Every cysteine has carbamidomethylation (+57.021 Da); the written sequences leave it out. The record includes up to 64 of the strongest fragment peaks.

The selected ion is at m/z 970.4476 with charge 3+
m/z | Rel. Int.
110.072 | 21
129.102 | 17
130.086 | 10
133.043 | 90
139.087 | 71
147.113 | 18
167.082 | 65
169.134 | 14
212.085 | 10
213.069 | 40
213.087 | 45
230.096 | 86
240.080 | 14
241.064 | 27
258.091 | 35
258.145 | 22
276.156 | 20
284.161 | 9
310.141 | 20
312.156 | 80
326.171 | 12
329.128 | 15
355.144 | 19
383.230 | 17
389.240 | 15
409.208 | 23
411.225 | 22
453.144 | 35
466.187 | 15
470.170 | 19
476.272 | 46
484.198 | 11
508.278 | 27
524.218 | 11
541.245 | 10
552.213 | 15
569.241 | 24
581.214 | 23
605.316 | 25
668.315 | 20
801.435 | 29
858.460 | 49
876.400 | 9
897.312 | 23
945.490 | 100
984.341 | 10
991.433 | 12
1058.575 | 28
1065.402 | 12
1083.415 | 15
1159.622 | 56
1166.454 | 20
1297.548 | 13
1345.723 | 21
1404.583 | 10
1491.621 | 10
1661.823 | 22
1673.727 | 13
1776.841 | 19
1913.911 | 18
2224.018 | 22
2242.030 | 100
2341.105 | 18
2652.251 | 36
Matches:
  CPPDVVPACHN(deam)SNDSVTISGPVESLEK - 85%
  CPPDVVPACHNSN(deam)DSVTISGPVESLEK - 10%
The peaks do not settle the modification site.
Modifications: deamidation on N11
Chemical formula: C121H193N33O46S2
Precursor mass error: -0.3 ppm
Intensity explained: 72%
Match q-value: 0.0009
Residues whose order the peaks leave open: C1-P2, P7-C9, S12-D14, S15-V16, P21-V22
Ions assigned for the leading candidate: 147.11 y1, 276.16 y2, 389.24 y3, 476.27 y4, 605.32 y5, 801.44 y7, 858.46 y8, 945.49 y9, 1058.58 y10, 1159.62 y11, 1345.72 y13, 1661.82 y16, 1776.84 y17, 1913.91 y18, 2242.03 y21, 2341.11 y22, 2652.25 y25, 258.09 b2, 355.14 b3, 470.17 b4, 569.24 b5, 129.10 y1-H2O, 130.09 y1-NH3, 258.15 y2-H2O, 2224.02 y21-H2O, 240.08 b2-H2O, 133.04 a1, 230.10 a2, 541.25 a5, 213.09 PD internal, 310.14 PPD internal, 312.16 PDV internal, 326.17 PVE internal, 329.13 PAC internal, 409.21 PPDV internal, 411.23 PDVV internal, 466.19 PACH internal, 508.28 PPDVV internal, 581.21 PACHN(deam) internal, 110.07 Imm-H

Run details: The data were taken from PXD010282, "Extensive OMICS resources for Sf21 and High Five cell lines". Species listed for the study: Spodoptera frugiperda and Trichoplusia ni. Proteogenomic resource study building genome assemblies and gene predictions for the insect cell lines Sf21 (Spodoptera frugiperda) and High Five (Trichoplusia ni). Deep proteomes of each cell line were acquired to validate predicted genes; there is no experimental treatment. Conditions of this sample: strain: Sf21; material: cells; extract: tryptic peptides, high pH reversed-phase prefractionated; method: MaxQuant Andromeda peak list, HCD FTMS. Digestion enzyme: trypsin. Processing: isotope clusters collapsed and converted to charge 1; other peaks left as measured.